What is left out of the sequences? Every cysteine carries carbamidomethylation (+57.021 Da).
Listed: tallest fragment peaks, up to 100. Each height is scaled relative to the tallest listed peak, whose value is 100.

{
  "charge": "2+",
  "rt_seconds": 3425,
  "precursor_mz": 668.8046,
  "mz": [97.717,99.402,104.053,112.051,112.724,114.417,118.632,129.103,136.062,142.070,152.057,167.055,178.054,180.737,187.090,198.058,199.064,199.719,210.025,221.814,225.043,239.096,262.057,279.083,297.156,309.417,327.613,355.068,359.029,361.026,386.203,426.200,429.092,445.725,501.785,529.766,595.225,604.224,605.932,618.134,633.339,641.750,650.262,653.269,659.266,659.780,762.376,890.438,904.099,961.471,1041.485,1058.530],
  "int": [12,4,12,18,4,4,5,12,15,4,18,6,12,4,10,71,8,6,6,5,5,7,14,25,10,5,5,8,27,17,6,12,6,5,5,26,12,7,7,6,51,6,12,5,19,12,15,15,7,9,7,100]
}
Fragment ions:
- y9, 1058.530
- y5, 633.339
- y9 2+, 529.766
- b2, 279.083
- y7, 890.438
- y6, 762.376
- int PAQE, 426.200
- immonium M, 104.053
- int PAQ, 297.156
- y8, 961.471
- y9-NH3, 1041.485
- y7 2+, 445.725
Likeliest peptide: MM(+15.99)PAQEPPYTR
P(correct): 80%
Alternatives: M(+15.99)MPAQEPPYTR, probability 20%
The doubt is over which residue is modified.

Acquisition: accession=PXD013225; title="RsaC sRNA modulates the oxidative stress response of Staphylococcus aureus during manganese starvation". The sample analysed here came from Staphylococcus aureus. Conditions of this sample: material: cytoplasmic proteins; method: label-free nanoLC-MS/MS. Digested with trypsin.